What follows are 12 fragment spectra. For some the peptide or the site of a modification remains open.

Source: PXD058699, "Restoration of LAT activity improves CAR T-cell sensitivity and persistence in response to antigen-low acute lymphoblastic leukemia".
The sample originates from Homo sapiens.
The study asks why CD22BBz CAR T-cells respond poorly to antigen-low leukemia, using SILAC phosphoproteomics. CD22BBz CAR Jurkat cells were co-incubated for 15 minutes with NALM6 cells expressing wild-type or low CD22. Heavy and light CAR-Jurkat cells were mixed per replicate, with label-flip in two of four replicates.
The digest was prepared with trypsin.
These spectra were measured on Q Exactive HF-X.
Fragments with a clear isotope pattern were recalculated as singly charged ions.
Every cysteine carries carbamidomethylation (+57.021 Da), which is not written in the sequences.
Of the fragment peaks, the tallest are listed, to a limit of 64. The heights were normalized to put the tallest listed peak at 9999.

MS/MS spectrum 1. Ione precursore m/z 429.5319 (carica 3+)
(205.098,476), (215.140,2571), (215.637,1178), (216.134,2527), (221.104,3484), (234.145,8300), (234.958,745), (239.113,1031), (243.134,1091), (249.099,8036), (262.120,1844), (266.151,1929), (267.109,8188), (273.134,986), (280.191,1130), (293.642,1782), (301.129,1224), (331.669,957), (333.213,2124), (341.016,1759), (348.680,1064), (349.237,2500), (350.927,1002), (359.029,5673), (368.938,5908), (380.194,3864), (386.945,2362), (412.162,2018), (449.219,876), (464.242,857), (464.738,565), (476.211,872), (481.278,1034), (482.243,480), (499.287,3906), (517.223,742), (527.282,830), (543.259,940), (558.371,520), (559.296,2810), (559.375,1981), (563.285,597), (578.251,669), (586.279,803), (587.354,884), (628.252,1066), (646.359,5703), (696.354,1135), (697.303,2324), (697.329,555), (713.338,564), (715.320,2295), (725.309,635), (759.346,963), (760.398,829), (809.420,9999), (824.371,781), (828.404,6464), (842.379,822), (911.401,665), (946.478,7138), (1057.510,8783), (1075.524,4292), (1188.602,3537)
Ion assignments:
mz,ion
234.145,y2
333.213,y3
215.637,y4++
243.134,b2
380.194,b3
543.259,b4
216.134,y2-H2O
499.287,y5-H3PO4
646.359,y6-H3PO4
809.420,y7-H3PO4
946.478,y8-H3PO4
1075.524,y9-H3PO4
578.251,y9-H2O++
759.346,b6-H3PO4
215.140,a2
Candidates, best first:
1. IEHYFS[Phospho]PVSK, 0.99
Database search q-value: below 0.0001
Order not fixed by the main ion series: I1-E2, F5-S6, S9-K10

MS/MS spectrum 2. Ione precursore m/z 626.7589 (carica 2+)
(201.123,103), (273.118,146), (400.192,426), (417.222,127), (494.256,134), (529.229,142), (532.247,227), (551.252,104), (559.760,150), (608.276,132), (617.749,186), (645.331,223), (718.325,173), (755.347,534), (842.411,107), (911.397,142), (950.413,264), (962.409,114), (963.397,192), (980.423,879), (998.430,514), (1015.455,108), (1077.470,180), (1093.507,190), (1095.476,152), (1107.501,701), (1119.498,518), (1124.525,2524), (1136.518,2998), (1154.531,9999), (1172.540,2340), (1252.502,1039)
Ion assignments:
mz,ion
551.252,y4
608.276,y5
755.347,y6
273.118,y2-NH3
911.397,y8-H3PO4
998.430,y9-H3PO4
400.192,b4-H3PO4
718.325,b7-H3PO4
980.423,b9-H3PO4
617.749,precursor-H2O++
Candidates, best first:
1. RSSS[Phospho]FGNFDR, 0.55
2. RSS[Phospho]SFGNFDR, 0.20
3. RS[Phospho]SSFGNFDR, 0.10
The peaks do not settle the modification site.

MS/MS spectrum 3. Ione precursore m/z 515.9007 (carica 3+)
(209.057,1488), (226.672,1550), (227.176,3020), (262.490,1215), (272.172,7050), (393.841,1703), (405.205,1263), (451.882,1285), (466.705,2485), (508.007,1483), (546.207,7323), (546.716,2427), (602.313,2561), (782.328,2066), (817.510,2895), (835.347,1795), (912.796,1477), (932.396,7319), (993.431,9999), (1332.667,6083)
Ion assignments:
mz,ion
272.172,y2
546.207,y9++
227.176,b2
782.328,y7-H3PO4
993.431,y9-H3PO4
Candidates, best first:
1. LLIDPNCSGHS[Phospho]PR, 0.80
2. LLIDPNCS[Phospho]GHSPR, 0.10
The peaks do not settle the modification site.

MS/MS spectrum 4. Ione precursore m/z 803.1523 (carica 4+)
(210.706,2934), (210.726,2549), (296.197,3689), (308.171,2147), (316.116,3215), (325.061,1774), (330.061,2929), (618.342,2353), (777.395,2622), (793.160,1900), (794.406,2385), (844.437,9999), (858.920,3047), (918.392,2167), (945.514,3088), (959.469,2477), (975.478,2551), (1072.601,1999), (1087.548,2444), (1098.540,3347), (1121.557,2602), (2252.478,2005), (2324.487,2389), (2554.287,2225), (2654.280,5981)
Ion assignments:
mz,ion
618.342,y5
844.437,y7
959.469,y8
1087.548,y9
945.514,y16++
296.197,internal PVV
Candidates, best first:
1. TS[Phospho]PVVAPTSEPSSPLHTQLLKDPEPAFQR, 0.30
2. TSPVVAPTSEPSS[Phospho]PLHTQLLKDPEPAFQR, 0.15
The peaks do not settle the modification site.

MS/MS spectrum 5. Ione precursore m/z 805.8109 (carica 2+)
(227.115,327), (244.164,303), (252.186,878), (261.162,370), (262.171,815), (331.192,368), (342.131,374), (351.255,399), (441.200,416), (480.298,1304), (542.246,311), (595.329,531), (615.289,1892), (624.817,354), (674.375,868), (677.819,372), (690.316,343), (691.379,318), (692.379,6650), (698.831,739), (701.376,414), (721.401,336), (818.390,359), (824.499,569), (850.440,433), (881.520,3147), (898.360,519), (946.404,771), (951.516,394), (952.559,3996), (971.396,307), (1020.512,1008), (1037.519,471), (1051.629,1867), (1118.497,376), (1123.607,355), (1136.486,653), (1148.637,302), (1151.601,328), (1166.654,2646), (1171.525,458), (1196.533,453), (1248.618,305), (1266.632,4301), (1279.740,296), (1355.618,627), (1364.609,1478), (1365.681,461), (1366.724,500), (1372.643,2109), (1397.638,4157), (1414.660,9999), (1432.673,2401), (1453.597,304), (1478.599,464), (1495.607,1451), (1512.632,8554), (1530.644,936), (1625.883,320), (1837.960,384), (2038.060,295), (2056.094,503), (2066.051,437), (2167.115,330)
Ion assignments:
mz,ion
615.289,y4
946.404,y7-H3PO4
227.115,b2-NH3
898.360,b7-H3PO4
Candidates, best first:
1. SRS[Phospho]RS[Phospho]FDYNYR, 0.40
2. S[Phospho]RSRS[Phospho]FDYNYR, 0.15
The peaks do not settle the modification site.

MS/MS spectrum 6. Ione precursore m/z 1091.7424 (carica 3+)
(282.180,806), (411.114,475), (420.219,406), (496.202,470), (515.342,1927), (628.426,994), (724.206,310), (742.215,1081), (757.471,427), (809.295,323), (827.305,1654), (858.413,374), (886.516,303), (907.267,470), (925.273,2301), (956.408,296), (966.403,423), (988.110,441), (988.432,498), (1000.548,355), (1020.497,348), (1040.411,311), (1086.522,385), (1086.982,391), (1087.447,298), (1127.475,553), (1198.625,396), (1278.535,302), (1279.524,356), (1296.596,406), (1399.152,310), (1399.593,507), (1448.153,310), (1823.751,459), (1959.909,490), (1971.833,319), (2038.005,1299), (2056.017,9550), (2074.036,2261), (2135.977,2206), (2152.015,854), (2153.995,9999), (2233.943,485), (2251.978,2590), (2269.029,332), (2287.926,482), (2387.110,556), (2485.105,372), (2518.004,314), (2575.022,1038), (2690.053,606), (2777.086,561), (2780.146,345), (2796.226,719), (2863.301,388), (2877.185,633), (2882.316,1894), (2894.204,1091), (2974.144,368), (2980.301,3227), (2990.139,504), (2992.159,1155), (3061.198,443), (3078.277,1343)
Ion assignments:
mz,ion
420.219,y4
1040.411,y10
1278.535,y12
1823.751,y17
2287.926,y21
2518.004,y23
2575.022,y24
2690.053,y25
2777.086,y26
1279.524,y24-NH3++
2990.139,y29-H3PO4
3061.198,y30-H3PO4
Candidates, best first:
1. NAGS[Phospho]SSDGTEDSDFSTDLEHTDSSESDGTSR, 0.50
2. NAGSS[Phospho]SDGTEDSDFSTDLEHTDSSESDGTSR, 0.25
3. NAGSSS[Phospho]DGTEDSDFSTDLEHTDSSESDGTSR, 0.10
The peaks do not settle the modification site.

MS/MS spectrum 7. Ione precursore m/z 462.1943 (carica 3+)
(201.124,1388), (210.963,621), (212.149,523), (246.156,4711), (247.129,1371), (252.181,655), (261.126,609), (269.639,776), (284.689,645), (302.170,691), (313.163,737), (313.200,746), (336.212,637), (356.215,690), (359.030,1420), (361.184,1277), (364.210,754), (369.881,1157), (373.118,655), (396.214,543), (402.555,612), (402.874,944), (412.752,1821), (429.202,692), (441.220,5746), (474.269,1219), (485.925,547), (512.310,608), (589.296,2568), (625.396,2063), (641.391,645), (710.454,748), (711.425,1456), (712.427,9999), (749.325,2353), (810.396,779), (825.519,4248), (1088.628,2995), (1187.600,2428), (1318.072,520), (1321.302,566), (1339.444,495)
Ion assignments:
mz,ion
246.156,y2
361.184,y3
474.269,y4
589.296,y5
749.325,y6
313.163,b3-H3PO4
441.220,b4-H3PO4
269.639,b5-H3PO4++
373.118,internal PCD
Candidates, best first:
1. SRS[Phospho]QPCDLDAR, 0.60
2. S[Phospho]RSQPCDLDAR, 0.40
The peaks do not settle the modification site.

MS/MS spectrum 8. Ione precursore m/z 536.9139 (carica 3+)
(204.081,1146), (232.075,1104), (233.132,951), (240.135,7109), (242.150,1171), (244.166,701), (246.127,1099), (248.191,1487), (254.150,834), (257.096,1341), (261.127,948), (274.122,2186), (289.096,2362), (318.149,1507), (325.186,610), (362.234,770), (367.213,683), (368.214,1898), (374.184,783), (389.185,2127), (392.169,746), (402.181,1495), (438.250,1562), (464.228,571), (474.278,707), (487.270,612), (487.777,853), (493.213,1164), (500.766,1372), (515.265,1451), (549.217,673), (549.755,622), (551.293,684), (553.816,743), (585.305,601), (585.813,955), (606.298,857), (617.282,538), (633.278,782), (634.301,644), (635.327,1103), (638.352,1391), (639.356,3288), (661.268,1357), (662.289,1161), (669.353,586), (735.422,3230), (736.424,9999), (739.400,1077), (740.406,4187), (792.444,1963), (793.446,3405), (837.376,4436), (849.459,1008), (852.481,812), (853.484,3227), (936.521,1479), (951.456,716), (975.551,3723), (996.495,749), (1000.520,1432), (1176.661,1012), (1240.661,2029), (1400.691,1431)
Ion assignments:
mz,ion
244.166,y2
274.122,b2
402.181,b4
515.265,b5
635.327,y6-H3PO4
849.459,y8-H3PO4
996.495,y9-H3PO4
634.301,b12-H3PO4++
246.127,a2
374.184,a4
487.270,a5
Candidates, best first:
1. LCAGIM[Oxidation]ITAS[Phospho]HNPK, 0.75
2. LCAGIM[Oxidation]IT[Phospho]ASHNPK, 0.15
The peaks do not settle the modification site.

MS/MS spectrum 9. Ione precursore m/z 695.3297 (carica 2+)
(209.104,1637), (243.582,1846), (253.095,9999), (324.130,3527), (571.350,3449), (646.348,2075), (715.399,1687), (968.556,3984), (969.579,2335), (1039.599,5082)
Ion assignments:
mz,ion
571.350,y5
253.095,b2
324.130,b3
968.556,y9-H3PO4
1039.599,y10-H3PO4
646.348,precursor-H3PO4++
209.104,internal HA
Candidates, best first:
1. DHASQLS[Phospho]PVLSR, 0.80
2. DHAS[Phospho]QLSPVLSR, 0.10
The peaks do not settle the modification site.

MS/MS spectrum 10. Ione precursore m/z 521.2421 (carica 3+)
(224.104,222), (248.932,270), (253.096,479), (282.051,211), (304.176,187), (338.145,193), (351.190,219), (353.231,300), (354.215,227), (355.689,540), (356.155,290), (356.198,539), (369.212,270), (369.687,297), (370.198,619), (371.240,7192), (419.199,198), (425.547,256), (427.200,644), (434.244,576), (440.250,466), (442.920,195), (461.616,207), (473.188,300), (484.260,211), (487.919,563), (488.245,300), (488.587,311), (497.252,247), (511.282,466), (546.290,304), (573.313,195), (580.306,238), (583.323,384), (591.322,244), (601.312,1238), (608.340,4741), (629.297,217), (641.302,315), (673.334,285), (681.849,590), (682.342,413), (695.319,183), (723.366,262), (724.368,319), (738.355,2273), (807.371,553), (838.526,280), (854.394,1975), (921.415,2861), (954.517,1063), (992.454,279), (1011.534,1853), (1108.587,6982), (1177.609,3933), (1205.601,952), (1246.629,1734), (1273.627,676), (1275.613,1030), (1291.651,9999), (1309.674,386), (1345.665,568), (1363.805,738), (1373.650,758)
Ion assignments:
mz,ion
371.240,y3
583.323,y5
434.244,y8++
954.517,y9
1011.534,y10
1108.587,y11
695.319,y13++
353.231,y3-H2O
354.215,y3-NH3
1177.609,y12-H3PO4
629.297,y12-H2O++
1291.651,y13-H3PO4
681.849,y14-H3PO4++
356.155,b4-H3PO4
488.587,precursor-H3PO4+++
282.051,internal NS[Phospho]
Candidates, best first:
1. TANS[Phospho]PGSGARPDPVR, 0.99
Order not fixed by the main ion series: T1-A2, N3-S4, G8-R10, P11-D12, P13-R15

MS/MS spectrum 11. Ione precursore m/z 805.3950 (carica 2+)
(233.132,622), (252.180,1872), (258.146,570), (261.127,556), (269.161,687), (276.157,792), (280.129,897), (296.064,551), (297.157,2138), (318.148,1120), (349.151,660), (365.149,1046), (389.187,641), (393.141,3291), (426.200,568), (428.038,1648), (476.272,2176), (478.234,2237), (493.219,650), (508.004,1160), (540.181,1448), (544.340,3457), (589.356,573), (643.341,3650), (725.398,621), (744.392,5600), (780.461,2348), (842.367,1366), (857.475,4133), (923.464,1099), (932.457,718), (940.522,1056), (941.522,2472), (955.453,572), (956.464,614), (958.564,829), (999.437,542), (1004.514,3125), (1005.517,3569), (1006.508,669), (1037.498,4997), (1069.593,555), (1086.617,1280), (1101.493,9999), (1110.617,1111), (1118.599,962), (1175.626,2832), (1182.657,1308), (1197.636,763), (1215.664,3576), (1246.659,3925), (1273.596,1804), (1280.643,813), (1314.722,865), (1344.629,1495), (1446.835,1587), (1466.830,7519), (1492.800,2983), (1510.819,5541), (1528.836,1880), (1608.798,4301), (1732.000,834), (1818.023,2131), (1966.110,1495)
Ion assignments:
mz,ion
276.157,y2
476.272,y4
589.356,y5
958.564,y8
1086.617,y9
1215.664,y10
1314.722,y11
296.064,b2
258.146,y2-H2O
941.522,y8-NH3
1069.593,y9-NH3
1197.636,y10-H2O
297.157,b3-H3PO4
426.200,b4-H3PO4
923.464,b8-H3PO4
Candidates, best first:
1. S[Phospho]QVEQQQLITVEK, 0.90
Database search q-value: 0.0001
Order not fixed by the main ion series: S1-Q2, Q6-L8, T10-V11, E12-K13

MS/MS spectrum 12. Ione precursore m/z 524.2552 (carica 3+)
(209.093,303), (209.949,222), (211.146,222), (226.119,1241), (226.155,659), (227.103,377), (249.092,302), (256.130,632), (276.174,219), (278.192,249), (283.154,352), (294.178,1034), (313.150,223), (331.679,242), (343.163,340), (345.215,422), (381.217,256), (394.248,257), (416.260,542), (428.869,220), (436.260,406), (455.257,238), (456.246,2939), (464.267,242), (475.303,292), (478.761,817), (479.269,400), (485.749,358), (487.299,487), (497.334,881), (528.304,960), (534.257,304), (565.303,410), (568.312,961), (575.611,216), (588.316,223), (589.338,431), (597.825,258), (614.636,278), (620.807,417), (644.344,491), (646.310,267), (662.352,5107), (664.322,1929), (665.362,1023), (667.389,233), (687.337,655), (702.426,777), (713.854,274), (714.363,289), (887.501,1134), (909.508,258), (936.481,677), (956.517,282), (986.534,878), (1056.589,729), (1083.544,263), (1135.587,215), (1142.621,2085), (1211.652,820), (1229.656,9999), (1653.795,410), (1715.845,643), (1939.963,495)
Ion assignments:
mz,ion
294.178,y2
381.217,y3
565.303,y5
283.154,y5++
662.352,y6
331.679,y6++
887.501,y8
620.807,y11++
664.322,y12++
713.854,y13++
276.174,y2-H2O
644.344,y6-H2O
956.517,y9-H3PO4
478.761,y9-H3PO4++
528.304,y10-H3PO4++
1142.621,y11-H3PO4
1229.656,y12-H3PO4
226.119,b3-H2O
313.150,b4-H2O
226.155,internal PK
Candidates, best first:
1. GSVSSVS[Phospho]PKPPSSFK, 0.99
Order not fixed by the main ion series: G1-S2, S5-S7, P8-K9, P11-S12, F14-K15